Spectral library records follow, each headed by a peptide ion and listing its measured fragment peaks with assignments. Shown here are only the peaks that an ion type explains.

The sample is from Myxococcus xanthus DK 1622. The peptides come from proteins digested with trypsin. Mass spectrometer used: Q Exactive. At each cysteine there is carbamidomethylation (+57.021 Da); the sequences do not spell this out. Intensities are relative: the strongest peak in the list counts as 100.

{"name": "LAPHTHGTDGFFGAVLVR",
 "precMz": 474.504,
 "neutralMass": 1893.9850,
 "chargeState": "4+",
 "peakList": {"157.134": [41, "a2"], "158.093": [9, "y1-NH3"], "175.119": [56, "y1"], "185.128": [29, "b2"], "185.165": [18, "int(VL-CO)"], "205.097": [11, "int(GF)"], "213.159": [13, "int(VL)"], "243.674": [11, "y4++"], "257.160": [11, "y2-NH3"], "274.187": [41, "y2"], "387.271": [100, "y3"], "486.339": [59, "y4"], "494.235": [21, "b10++"], "557.377": [22, "y5"], "567.769": [25, "b11++"], "614.398": [57, "y6"], "669.815": [14, "b13++"], "987.463": [9, "b10"]}}
Match confidence: 99%

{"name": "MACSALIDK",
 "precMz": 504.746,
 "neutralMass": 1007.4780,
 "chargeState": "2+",
 "peakList": {"84.081": [19, "imm. K-NH3"], "86.097": [50, "imm. L/I"], "104.053": [100, "imm. M"], "129.102": [21, "y1-H2O"], "130.086": [8, "y1-NH3"], "133.043": [43, "imm. C(cam)"], "147.113": [16, "y1"], "175.090": [73, "a2"], "203.085": [26, "b2"], "262.139": [23, "y2"], "272.160": [10, "int(SAL)"], "319.107": [18, "int(ACS)"], "375.223": [16, "y3"], "432.190": [15, "int(CSAL)"], "488.308": [8, "y4"], "559.343": [8, "y5"], "646.378": [21, "y6"], "806.406": [27, "y7"], "877.444": [24, "y8"]}}
Match confidence: 99%